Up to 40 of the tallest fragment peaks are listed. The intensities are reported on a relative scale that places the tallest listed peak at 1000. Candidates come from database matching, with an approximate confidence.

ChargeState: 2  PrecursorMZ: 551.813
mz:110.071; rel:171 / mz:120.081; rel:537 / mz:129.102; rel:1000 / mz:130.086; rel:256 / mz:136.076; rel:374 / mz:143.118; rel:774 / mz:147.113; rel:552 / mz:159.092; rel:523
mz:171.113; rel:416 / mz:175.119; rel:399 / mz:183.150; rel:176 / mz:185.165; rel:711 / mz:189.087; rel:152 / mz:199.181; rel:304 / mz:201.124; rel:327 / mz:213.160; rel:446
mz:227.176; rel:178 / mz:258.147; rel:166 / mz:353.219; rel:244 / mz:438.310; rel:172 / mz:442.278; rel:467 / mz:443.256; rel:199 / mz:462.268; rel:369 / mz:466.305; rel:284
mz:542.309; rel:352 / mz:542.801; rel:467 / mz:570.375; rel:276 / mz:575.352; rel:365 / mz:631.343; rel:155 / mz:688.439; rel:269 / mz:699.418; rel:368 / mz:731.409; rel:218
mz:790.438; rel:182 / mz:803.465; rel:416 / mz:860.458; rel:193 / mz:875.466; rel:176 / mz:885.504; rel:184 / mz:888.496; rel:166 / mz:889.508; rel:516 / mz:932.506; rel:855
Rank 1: AVEDLLSSLR - very high, 99%
PTMs: none
Calculated mass: 1101.6030 Da
Intensity explained: 30%
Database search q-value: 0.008
Observed mass: 1101.611 Da
Ion assignments: 175.12 [y1 +R], 462.27 [y4 +SSL], 575.35 [y5 +L], 688.44 [y6 +L], 803.47 [y7 +D], 932.51 [y8 +E], 171.11 [b2 +AV], 143.12 [a2], 542.80 [precursor-H2O++]

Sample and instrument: Experimental condition: organism: Diploria labyrinthiformis; material: coral nubbin (tissue with skeleton). Enzymatic digestion was performed using trypsin. Instrument | Orbitrap Fusion Lumos.